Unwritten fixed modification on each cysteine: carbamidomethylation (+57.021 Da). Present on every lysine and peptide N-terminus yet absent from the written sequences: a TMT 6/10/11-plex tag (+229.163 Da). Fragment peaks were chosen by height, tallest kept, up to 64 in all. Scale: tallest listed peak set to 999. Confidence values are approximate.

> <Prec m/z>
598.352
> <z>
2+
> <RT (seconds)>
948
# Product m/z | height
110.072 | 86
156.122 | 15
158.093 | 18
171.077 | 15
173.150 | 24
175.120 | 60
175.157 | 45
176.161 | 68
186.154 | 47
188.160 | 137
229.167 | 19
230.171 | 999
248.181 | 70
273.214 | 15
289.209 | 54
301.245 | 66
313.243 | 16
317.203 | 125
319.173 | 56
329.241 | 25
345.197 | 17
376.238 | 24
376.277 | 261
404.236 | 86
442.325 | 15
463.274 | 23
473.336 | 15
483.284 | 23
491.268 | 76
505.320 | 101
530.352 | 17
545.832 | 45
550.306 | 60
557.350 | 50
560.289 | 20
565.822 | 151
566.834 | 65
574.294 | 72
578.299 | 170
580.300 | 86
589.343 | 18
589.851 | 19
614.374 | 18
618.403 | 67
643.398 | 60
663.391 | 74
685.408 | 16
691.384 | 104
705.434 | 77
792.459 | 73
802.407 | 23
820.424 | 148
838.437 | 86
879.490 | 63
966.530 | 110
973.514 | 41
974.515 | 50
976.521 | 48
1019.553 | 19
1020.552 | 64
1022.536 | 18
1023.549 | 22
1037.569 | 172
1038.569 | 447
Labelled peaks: 230.171 [intact tag], 289.209 [a1], 317.203 [b1], 376.238 [a2], 376.277 [y1], 404.236 [b2], 463.274 [a3], 491.268 [b3], 589.343 [precursor-H2O^2], 705.434 [y4], 792.459 [y5], 802.407 [b6-H2O], 820.424 [b6], 879.490 [y6]
Possible identities:
* SSSEISK [moderate, 75%]
Neutral mass: 1194.689 Da

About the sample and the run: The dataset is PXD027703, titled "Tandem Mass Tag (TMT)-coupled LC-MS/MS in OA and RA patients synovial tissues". The sample was sourced from Homo sapiens. Sample conditions: run type: fraction series; material: synovial tissue; mixed groups: rheumatoid arthritis pools and osteoarthritis pools; extract: high pH reversed-phase peptide fraction. Cleavage enzyme: trypsin. MS instrument: Q Exactive | fragmentation: HCD.